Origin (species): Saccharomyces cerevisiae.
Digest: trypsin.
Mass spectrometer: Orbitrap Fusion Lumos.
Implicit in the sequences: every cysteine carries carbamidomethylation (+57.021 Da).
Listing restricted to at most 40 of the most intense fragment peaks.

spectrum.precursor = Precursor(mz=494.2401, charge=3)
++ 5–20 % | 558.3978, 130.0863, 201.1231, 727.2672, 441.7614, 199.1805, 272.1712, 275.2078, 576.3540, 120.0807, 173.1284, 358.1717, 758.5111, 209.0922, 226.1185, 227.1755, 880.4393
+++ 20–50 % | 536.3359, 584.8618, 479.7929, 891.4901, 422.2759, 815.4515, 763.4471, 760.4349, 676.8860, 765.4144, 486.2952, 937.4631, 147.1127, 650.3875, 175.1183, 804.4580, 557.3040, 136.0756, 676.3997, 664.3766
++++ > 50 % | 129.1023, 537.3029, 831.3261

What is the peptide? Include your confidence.
  NKDWGDDIDFKK: confident, 99%

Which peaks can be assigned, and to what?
[(120.0807, "imm F"), (129.1023, "y1-H2O"), (130.0863, "y1-NH3"), (147.1127, "y1"), (226.1185, "b2-NH3"), (275.2078, "y2"), (358.1717, "b3"), (422.2759, "y3"), (537.3029, "y4"), (650.3875, "y5"), (765.4144, "y6"), (831.3261, "b7"), (880.4393, "y7"), (937.4631, "y8")]